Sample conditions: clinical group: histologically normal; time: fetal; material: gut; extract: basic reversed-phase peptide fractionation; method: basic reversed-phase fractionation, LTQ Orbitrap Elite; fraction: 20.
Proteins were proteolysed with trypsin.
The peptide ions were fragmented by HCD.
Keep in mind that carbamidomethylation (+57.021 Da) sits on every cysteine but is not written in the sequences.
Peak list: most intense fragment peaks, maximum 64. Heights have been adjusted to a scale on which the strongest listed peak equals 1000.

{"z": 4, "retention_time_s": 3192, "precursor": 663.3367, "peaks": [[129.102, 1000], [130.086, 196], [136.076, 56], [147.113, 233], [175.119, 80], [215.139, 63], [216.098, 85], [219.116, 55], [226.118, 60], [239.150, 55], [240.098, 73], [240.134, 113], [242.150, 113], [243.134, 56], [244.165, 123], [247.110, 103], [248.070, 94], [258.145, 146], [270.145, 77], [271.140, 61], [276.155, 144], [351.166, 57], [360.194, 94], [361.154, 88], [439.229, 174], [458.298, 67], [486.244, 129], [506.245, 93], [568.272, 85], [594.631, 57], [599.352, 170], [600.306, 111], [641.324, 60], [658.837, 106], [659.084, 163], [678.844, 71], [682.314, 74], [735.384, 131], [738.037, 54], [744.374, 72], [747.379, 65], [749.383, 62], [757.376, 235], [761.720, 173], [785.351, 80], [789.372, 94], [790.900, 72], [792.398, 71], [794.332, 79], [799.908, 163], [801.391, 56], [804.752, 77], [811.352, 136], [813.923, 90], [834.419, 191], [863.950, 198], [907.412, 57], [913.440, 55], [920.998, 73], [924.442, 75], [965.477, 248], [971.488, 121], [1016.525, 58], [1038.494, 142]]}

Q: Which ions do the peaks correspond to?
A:
- 147.113: y1+
- 276.155: y2+
- 506.245: y4+
- 834.419: y7+
- 971.488: y8+
- 486.244: y8++
- 678.844: y11++
- 735.384: y12++
- 799.908: y13++
- 863.950: y14++
- 738.037: y18+++
- 761.720: y19+++
- 240.098: b2+
- 439.229: b4+
- 568.272: b5+
- 682.314: b6+
- 811.352: b7+
- 924.442: b8+
- 749.383: b19+++
- 792.398: b20+++
- 129.102: y1-H2O+
- 130.086: y1-NH3+
- 258.145: y2-H2O+
- 790.900: y13-H2O++
- 351.166: b3-NH3+
- 794.332: b7-NH3+
- 907.412: b8-NH3+
- 658.837: precursor-H2O++++
- 659.084: precursor-NH3++++
- 215.139: int. LT
- 216.098: int. SQ
- 242.150: int. QL
- 243.134: int. EL

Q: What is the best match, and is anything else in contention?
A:
* [Gln->pyro-Glu]-QQKAENELKELEQKHSQLTEEK	very strong, 99%

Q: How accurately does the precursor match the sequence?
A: Error in ppm: -2.6 (calculated m/z 663.3384).

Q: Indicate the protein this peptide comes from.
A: Myosin-11 (MYH11, P35749), residues 868 to 889.